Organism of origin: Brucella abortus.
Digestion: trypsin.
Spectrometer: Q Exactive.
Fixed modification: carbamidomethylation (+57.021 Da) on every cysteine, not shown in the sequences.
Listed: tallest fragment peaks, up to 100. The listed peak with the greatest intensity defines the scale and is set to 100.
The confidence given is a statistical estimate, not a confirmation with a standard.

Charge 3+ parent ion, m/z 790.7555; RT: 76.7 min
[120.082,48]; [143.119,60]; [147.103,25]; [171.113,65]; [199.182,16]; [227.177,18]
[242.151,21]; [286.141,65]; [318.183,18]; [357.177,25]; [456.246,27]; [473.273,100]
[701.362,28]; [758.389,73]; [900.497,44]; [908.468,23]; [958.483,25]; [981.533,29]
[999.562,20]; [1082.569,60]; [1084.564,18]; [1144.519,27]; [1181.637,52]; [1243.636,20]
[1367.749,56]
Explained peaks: 981.533 = y8+ | 1082.569 = y9+ +T | 1181.637 = y10+ +V | 1367.749 = y12+ +SV | 908.468 = y16++ | 171.113 = b2+ +VA | 456.246 = b5+ +VDA | 143.119 = a2+ | 286.141 = internal AVD | 318.183 = internal AVF | 357.177 = internal AVDA | 120.082 = imm F
Proposed peptide: VAVDAVFDSVSVVTTFKEELSK - fairly high, 90%
PTMs: none | Calculated monoisotopic mass: 2369.2366 Da | Precursor mass error: +3.4 ppm | Matched intensity: 55% | Cleavages seen: 7 of 21 | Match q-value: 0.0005 | Taxon: Brucella abortus | Neutral mass: 2369.245 Da | Order not fixed by the main ion series: V1-A2, V3-A5, F7-V10, S11-V12, T15-K22